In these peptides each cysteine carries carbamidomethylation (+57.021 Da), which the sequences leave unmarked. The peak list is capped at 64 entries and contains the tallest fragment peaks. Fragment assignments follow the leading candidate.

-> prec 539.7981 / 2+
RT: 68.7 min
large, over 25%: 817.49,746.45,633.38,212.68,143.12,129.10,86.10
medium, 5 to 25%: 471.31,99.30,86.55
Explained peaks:
633.38 → b5
746.45 → b6
817.49 → b7
86.10 → imm. L/I
Peptide call: RLYSILAQD
Confidence: very likely
Lower-ranked matches: none close
PTMs: none
Share of listed intensity explained: 51%
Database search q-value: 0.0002
Measured neutral mass: 1077.582 Da
Order not shown by the fragments: R1-I5, Q8-D9

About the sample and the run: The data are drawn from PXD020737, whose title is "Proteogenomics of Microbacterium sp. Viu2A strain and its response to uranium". The specimen is from Microbacterium sp. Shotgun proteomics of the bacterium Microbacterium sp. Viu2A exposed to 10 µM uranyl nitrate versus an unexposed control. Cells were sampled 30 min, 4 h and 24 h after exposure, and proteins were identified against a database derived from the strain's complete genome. Experimental condition: strain: Viu2A. Proteins were cut into peptides with trypsin. Recorded on Q Exactive HF.